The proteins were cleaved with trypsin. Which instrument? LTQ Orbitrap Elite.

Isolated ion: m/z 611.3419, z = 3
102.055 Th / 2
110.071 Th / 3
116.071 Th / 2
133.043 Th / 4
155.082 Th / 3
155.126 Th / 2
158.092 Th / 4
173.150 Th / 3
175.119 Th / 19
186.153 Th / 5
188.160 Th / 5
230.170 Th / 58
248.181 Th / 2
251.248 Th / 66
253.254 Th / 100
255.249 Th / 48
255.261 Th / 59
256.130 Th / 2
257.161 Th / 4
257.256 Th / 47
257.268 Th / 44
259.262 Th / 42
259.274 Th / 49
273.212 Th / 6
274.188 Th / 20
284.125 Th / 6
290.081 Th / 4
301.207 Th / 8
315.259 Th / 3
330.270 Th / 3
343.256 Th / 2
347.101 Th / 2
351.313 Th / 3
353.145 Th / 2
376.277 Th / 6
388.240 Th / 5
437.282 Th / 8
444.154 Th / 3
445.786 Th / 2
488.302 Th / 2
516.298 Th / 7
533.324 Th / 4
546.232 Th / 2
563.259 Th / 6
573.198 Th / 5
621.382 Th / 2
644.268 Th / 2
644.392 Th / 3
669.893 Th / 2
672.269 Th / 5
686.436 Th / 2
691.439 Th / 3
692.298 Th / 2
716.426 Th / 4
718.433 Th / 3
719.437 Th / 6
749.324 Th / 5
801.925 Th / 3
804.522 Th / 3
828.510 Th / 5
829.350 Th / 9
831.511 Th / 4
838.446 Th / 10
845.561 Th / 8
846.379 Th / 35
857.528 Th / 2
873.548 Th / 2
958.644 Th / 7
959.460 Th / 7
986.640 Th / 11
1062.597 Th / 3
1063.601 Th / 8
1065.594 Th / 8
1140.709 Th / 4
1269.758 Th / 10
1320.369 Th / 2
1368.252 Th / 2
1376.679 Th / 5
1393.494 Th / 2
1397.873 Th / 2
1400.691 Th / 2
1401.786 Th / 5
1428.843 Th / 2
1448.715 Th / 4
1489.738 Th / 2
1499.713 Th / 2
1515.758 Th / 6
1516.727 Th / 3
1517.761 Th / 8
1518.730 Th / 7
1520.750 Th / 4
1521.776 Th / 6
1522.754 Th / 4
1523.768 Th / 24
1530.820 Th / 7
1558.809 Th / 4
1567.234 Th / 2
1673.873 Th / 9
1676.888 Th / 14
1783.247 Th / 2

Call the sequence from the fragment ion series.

A neutral mass of 1831.004 Da follows from the precursor at m/z 611.3419 with charge 3+.

From a start of water plus a proton (19.018), the y ions read from the C-terminal end:
y1 175.119: +156.101 = R
y2 274.188: +99.069 = V
y4 563.259: +289.071 = a gap, perhaps C(+57.02) + E
y5 692.298: +129.039 = E
y6 749.324: +57.026 = G
y7 846.379: +97.055 = P
y8 959.460: +113.081 = L/I
Delta (MH+ - last y): 872.55 = a gap, left open

b-ion ladder, read starting at the N-terminus, from a single proton (1.007):
b1 301.207: +300.200 = A with the terminal +229.16
b2 388.240: +87.033 = S
b3 516.298: +128.058 = Q
b4 873.548: +357.250 = K(+229.16)
b5 986.640: +113.092 = L/I
b7 1140.709: +154.069 = a gap, perhaps G + P
b8 1269.758: +129.049 = E

From these steps alone: [TMT6plex]-ASQK[TMT6plex]LPGE{289.071}VR. Each L may be isoleucine.

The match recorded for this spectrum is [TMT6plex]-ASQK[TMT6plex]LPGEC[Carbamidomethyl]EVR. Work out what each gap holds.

289.071: C[Carbamidomethyl]E, 289.073 by calculation
Total: 1831.003 Da calculated, 1831.004 Da from the precursor.

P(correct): 0.99
What each peak is: [(102.055, "E immonium"), (133.043, "C(cam) immonium"), (158.092, "y1-17"), (175.119, "y1"), (230.170, "cleaved tag"), (257.161, "y2-17"), (273.212, "a1"), (274.188, "y2"), (301.207, "b1"), (388.240, "b2"), (437.282, "b4^2"), (488.302, "a3"), (516.298, "b3"), (546.232, "y4-17"), (563.259, "y4"), (692.298, "y5"), (749.324, "y6"), (829.350, "y7-17"), (845.561, "a4"), (846.379, "y7"), (873.548, "b4"), (958.644, "a5"), (959.460, "y8"), (986.640, "b5"), (1140.709, "b7"), (1269.758, "b8")]